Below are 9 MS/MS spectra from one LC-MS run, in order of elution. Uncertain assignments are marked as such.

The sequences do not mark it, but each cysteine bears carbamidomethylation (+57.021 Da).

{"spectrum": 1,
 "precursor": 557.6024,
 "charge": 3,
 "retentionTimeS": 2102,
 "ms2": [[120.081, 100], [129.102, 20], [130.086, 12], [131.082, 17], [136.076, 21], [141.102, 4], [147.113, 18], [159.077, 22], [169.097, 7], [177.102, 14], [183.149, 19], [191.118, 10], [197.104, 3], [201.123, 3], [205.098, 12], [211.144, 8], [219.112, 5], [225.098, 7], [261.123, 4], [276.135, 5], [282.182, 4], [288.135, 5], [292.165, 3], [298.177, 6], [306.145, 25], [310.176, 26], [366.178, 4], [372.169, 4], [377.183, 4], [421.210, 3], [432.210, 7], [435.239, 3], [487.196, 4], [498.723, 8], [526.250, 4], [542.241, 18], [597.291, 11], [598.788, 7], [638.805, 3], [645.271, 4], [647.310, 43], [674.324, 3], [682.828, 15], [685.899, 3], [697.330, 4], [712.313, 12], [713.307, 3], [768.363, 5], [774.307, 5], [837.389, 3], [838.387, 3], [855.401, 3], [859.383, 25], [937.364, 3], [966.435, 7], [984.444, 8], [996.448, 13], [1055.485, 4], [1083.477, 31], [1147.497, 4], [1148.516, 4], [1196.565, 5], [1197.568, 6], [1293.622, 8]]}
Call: TGFAPISHFDASEYK with an M+1 precursor
ID confidence: firm, 99%
Not ruled out: nothing close
Molecular formula: C77H108N18O24; Calculated mass: 1668.7784 Da; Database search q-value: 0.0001
What each peak is: 147.113 is y1 | 310.176 is y2 | 526.250 is y4 | 597.291 is y5 | 712.313 is y6 | 859.383 is y7 | 996.448 is y8 | 498.723 is y8++ | 1083.477 is y9 | 542.241 is y9++ | 1196.565 is y10 | 598.788 is y10++ | 1293.622 is y11 | 647.310 is y11++ | 682.828 is y12++ | 159.077 is b2 | 306.145 is b3 | 377.183 is b4 | 129.102 is y1-H2O | 130.086 is y1-NH3 | 292.165 is y2-H2O | 421.210 is y3-H2O | 638.805 is y11-NH3++ | 674.324 is y12-NH3++ | 288.135 is b3-H2O | 1055.485 is b10-H2O | 131.082 is a2 | 141.102 is internal-AP-CO | 169.097 is internal-AP | 177.102 is internal-GF-CO | 183.149 is internal-PI-CO | 191.118 is internal-FA-CO | 197.104 is internal-SH-CO | 201.123 is internal-IS | 205.098 is internal-GF | 211.144 is internal-PI | 219.112 is internal-FA | 225.098 is internal-SH | 276.135 is internal-GFA | 282.182 is internal-API | 298.177 is internal-PIS | 372.169 is internal-SHF | 435.239 is internal-PISH | 487.196 is internal-SHFD | 697.330 is internal-PISHFD | 120.081 is imm(F) | 136.076 is imm(Y) | 1197.568 is y10 iso1

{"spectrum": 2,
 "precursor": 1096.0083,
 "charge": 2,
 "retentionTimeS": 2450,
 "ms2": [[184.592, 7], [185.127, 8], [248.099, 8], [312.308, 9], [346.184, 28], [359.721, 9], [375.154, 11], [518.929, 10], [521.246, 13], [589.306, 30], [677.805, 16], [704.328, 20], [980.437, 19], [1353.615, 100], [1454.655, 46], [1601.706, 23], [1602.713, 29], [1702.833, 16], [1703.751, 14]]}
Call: IASDTTFTPFEFEDKDGNR with an M+1 precursor
ID confidence: good, 90%
Not ruled out: nothing close
Molecular formula: C96H140N24O35; Calculated mass: 2188.9913 Da; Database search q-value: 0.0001
What each peak is: 346.184 is y3 | 589.306 is y5 | 704.328 is y6 | 980.437 is y8 | 1353.615 is y11 | 1454.655 is y12 | 185.127 is b2 | 1601.706 is b14 | 375.154 is internal-ASDT | 1602.713 is b14 iso1

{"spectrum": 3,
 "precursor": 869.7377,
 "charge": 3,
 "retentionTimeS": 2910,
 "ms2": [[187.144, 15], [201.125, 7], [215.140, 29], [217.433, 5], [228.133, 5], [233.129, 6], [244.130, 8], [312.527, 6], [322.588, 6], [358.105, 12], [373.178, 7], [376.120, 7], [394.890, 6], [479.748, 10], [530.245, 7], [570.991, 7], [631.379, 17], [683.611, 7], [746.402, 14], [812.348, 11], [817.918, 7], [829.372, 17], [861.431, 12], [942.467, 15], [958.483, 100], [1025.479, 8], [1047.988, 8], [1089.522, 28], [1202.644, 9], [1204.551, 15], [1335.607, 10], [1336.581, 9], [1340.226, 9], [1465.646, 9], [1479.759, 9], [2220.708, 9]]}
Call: ITEADGQNITVEMDMPDDIEITR with an M+1 precursor
ID confidence: firm, 99%
Not ruled out: nothing close
Molecular formula: C107H176N28O43S2; Calculated mass: 2605.1887 Da; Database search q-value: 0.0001
What each peak is: 631.379 is y5 | 746.402 is y6 | 861.431 is y7 | 958.483 is y8 | 479.748 is y8++ | 1089.522 is y9 | 1204.551 is y10 | 1335.607 is y11 | 215.140 is b2 | 530.245 is b5 | 829.372 is b8 | 942.467 is b9 | 812.348 is b8-NH3 | 1025.479 is b10-H2O | 187.144 is a2 | 201.125 is internal-TV | 228.133 is internal-NI | 358.105 is internal-EMD-H2O | 376.120 is internal-EMD

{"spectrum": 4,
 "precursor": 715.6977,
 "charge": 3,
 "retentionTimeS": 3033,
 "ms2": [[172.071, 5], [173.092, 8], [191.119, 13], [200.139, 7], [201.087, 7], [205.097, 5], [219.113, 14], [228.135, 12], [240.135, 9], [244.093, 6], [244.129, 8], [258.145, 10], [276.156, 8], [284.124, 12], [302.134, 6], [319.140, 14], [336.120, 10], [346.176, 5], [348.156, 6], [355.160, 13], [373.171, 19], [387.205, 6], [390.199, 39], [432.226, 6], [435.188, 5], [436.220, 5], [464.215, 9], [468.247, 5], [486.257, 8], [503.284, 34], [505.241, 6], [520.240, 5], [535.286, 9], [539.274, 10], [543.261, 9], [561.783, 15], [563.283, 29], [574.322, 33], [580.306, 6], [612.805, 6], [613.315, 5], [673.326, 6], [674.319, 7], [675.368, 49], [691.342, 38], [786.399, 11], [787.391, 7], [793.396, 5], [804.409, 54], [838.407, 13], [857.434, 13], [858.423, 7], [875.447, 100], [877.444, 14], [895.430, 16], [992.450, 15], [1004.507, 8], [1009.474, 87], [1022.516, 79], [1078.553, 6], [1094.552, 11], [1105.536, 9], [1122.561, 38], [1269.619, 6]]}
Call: KDGYVQFGNIFAETALNEK with an M+1 precursor
ID confidence: firm, 99%
Not ruled out: nothing close
Molecular formula: C97H146N24O31; Calculated mass: 2143.0586 Da; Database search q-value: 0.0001
What each peak is: 276.156 is y2 | 390.199 is y3 | 503.284 is y4 | 574.322 is y5 | 675.368 is y6 | 804.409 is y7 | 875.447 is y8 | 1022.516 is y9 | 244.129 is b2 | 464.215 is b4 | 563.283 is b5 | 691.342 is b6 | 346.176 is b6++ | 838.407 is b7 | 895.430 is b8 | 1009.474 is b9 | 505.241 is b9++ | 1122.561 is b10 | 561.783 is b10++ | 1269.619 is b11 | 258.145 is y2-H2O | 373.171 is y3-NH3 | 486.257 is y4-NH3 | 786.399 is y7-H2O | 787.391 is y7-NH3 | 857.434 is y8-H2O | 858.423 is y8-NH3 | 1004.507 is y9-H2O | 284.124 is b3-NH3 | 673.326 is b6-H2O | 674.319 is b6-NH3 | 992.450 is b9-NH3 | 1105.536 is b10-NH3 | 436.220 is a4 | 535.286 is a5 | 172.071 is internal-GN | 173.092 is internal-TA | 191.119 is internal-FA-CO | 200.139 is internal-VQ-CO | 201.087 is internal-AE | 205.097 is internal-FG | 219.113 is internal-FA | 228.135 is internal-VQ | 244.093 is internal-NE | 302.134 is internal-AET | 319.140 is internal-FGN | 336.120 is internal-DGY | 348.156 is internal-FAE | 432.226 is internal-VQFG | 435.188 is internal-DGYV

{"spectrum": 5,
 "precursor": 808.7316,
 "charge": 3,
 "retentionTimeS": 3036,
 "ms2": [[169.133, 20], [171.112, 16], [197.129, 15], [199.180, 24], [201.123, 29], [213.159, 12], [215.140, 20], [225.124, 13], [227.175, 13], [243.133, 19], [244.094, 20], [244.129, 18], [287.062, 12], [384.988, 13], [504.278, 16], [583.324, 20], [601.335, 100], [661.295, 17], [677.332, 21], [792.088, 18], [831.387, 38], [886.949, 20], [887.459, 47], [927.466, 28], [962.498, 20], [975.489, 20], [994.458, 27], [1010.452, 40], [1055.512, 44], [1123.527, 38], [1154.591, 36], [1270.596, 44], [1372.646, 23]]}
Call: not identified

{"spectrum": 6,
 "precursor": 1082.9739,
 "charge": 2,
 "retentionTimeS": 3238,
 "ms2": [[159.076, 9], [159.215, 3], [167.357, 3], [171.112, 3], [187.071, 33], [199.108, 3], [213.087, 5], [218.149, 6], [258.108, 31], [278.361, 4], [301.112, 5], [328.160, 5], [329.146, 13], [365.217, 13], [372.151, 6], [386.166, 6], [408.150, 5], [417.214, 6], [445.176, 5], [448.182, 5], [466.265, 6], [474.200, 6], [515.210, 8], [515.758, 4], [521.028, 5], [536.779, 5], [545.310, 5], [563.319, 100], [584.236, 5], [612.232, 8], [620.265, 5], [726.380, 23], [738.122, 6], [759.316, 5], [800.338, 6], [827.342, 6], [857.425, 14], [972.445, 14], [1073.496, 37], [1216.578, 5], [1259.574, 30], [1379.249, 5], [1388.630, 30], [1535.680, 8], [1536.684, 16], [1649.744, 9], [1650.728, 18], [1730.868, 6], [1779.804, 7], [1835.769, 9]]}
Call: DAAAGENFEWTDMYPTFAK with an M+1 precursor
ID confidence: firm, 99%
Not ruled out: nothing close
Molecular formula: C98H134N22O32S; Calculated mass: 2162.9255 Da; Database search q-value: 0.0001
What each peak is: 218.149 is y2 | 365.217 is y3 | 466.265 is y4 | 563.319 is y5 | 726.380 is y6 | 857.425 is y7 | 972.445 is y8 | 1073.496 is y9 | 1259.574 is y10 | 1388.630 is y11 | 1535.680 is y12 | 1649.744 is y13 | 1835.769 is y15 | 187.071 is b2 | 258.108 is b3 | 329.146 is b4 | 386.166 is b5 | 515.210 is b6 | 545.310 is y5-H2O | 612.232 is b7-NH3 | 159.076 is a2 | 171.112 is internal-PT-CO | 199.108 is internal-PT | 301.112 is internal-GEN | 372.151 is internal-AGEN | 417.214 is internal-PTFA | 448.182 is internal-GENF | 1536.684 is y12 iso1

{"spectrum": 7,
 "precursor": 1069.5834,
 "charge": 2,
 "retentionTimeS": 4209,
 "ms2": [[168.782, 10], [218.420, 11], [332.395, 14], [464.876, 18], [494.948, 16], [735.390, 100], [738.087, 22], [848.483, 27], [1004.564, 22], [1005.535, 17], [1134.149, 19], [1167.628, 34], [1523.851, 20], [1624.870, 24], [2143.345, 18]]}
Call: EGINVTATAIYGVIPAFMAAK with an M+1 precursor
ID confidence: good, 90%
Not ruled out: nothing close
Molecular formula: C98H157N23O28S; Calculated mass: 2136.1289 Da; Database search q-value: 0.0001
What each peak is: 735.390 is y7 | 848.483 is y8 | 1004.564 is y10 | 1167.628 is y11 | 1523.851 is y15 | 1624.870 is y16

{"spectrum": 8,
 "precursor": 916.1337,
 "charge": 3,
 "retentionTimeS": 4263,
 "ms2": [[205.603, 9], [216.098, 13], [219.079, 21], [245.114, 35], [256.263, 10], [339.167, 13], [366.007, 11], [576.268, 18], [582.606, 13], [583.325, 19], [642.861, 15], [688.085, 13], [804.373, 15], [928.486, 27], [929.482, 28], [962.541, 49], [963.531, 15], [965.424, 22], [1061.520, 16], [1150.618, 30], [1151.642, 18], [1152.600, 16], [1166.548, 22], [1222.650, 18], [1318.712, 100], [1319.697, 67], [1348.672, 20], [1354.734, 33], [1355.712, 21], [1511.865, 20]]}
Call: GASIGSDEFTLSVYPASTPVFMELVK with an M+1 precursor
ID confidence: tentative, 60%
Not ruled out: nothing close
What each peak is: 962.541 is y8 | 1150.618 is y10 | 1318.712 is y12 | 216.098 is b3 | 965.424 is b10

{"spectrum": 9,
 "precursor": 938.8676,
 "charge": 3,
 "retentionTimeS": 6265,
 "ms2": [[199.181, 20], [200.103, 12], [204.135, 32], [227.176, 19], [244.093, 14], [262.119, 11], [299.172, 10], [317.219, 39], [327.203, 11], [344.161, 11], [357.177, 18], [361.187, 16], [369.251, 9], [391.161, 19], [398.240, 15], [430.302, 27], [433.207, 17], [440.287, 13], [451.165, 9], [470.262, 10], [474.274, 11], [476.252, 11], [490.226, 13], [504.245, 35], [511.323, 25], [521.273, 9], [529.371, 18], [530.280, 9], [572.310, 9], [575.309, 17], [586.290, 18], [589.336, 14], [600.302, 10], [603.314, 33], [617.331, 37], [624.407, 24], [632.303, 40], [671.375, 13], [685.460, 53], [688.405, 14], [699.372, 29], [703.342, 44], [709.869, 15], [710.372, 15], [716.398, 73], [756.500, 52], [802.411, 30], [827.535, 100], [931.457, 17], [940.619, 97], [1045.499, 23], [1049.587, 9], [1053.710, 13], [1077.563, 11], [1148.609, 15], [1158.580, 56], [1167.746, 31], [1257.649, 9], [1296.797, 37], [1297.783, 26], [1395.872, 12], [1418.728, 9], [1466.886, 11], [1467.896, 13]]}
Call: ILENFVPTYAAQAVENLIAAGVVIIGK with an M+1 precursor
ID confidence: firm, 99%
Not ruled out: nothing close
Molecular formula: C131H213N31O37; Calculated mass: 2812.5739 Da; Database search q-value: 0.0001
What each peak is: 204.135 is y2 | 317.219 is y3 | 430.302 is y4 | 529.371 is y5 | 685.460 is y7 | 756.500 is y8 | 827.535 is y9 | 940.619 is y10 | 1053.710 is y11 | 1167.746 is y12 | 1296.797 is y13 | 1395.872 is y14 | 1466.886 is y15 | 1049.587 is y21++ | 227.176 is b2 | 470.262 is b4 | 617.331 is b5 | 716.398 is b6 | 1077.563 is b9 | 1148.609 is b10 | 1418.728 is b13 | 600.302 is b5-NH3 | 699.372 is b6-NH3 | 199.181 is a2 | 589.336 is a5 | 688.405 is a6 | 200.103 is internal-AQ | 244.093 is internal-EN | 262.119 is internal-NF | 299.172 is internal-QAV | 327.203 is internal-AGVV | 357.177 is internal-LEN | 361.187 is internal-NFV | 369.251 is internal-LIAA | 391.161 is internal-ENF | 433.207 is internal-PTYA | 490.226 is internal-ENFV | 504.245 is internal-LENF | 632.303 is internal-PTYAAQ | 1467.896 is y15 iso1

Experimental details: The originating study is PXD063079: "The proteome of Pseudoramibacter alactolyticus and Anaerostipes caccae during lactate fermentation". Organisms in this study: Anaerostipes caccae and Pseudoramibacter alactolyticus. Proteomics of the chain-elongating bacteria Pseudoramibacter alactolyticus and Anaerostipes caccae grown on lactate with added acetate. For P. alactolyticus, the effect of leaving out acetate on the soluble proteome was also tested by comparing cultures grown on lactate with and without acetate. Conditions of this sample: material: cells; time: mid-exponential phase. The protein sample was treated with trypsin for digestion. Fragment spectra were generated by HCD and measured on Q Exactive.